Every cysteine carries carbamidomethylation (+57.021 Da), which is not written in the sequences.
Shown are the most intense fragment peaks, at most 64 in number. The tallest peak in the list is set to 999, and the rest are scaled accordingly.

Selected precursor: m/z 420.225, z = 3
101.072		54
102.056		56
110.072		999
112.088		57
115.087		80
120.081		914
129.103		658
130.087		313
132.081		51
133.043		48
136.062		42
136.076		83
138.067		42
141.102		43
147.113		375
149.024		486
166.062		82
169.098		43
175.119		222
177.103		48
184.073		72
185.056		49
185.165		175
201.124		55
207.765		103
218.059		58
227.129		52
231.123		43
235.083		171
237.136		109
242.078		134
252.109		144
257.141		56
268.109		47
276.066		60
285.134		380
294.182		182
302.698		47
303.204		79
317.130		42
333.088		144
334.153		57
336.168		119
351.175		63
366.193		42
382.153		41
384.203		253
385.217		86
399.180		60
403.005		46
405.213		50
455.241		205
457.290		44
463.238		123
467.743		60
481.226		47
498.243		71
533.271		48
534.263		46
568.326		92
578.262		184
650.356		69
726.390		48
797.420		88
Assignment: FHVALIDCGVK
Confidence: confident, 99%
Other candidates: n/a
Calculated mass: 1257.6540 Da | Matched intensity: 59%
Identified fragments:
101.072		54 (unknown)
102.056		56 (unknown)
110.072		999 (imm. H)
112.088		57 (unknown)
115.087		80 (unknown)
120.081		914 (imm. F)
129.103		658 (y1-H2O)
130.087		313 (y1-NH3)
132.081		51 (unknown)
133.043		48 (imm. C(cam))
136.062		42 (unknown)
136.076		83 (unknown)
138.067		42 (unknown)
141.102		43 (unknown)
147.113		375 (y1)
149.024		486 (unknown)
166.062		82 (unknown)
169.098		43 (unknown)
175.119		222 (unknown)
177.103		48 (unknown)
184.073		72 (unknown)
185.056		49 (unknown)
185.165		175 (unknown)
201.124		55 (unknown)
207.765		103 (unknown)
218.059		58 (int(CG))
227.129		52 (unknown)
231.123		43 (unknown)
235.083		171 (unknown)
237.136		109 (int(HV))
242.078		134 (unknown)
252.109		144 (unknown)
257.141		56 (a2)
268.109		47 (unknown)
276.066		60 (int(DC))
285.134		380 (b2)
294.182		182 (unknown)
302.698		47 (unknown)
303.204		79 (y3)
317.130		42 (int(CGV))
333.088		144 (int(DCG))
334.153		57 (unknown)
336.168		119 (unknown)
351.175		63 (unknown)
366.193		42 (b3-H2O)
382.153		41 (unknown)
384.203		253 (b3)
385.217		86 (unknown)
399.180		60 (unknown)
403.005		46 (unknown)
405.213		50 (unknown)
455.241		205 (b4)
457.290		44 (unknown)
463.238		123 (y4)
467.743		60 (unknown)
481.226		47 (unknown)
498.243		71 (b9-H2O²⁺)
533.271		48 (unknown)
534.263		46 (unknown)
568.326		92 (b5)
578.262		184 (y5)
650.356		69 (unknown)
726.390		48 (unknown)
797.420		88 (unknown)

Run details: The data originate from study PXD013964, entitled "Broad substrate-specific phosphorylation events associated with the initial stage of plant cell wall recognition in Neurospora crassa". Derived from Neurospora crassa. Sample conditions: strain: FGSC 2489; genotype: wild type; medium: Vogel's salts, pre-grown on 2% sucrose; treatment: glucomannodextrins; dose: 2 mM; time: 2 minute; extract: IMAC phosphopeptide enrichment. Cleaved with trypsin. Source instrument: Q Exactive.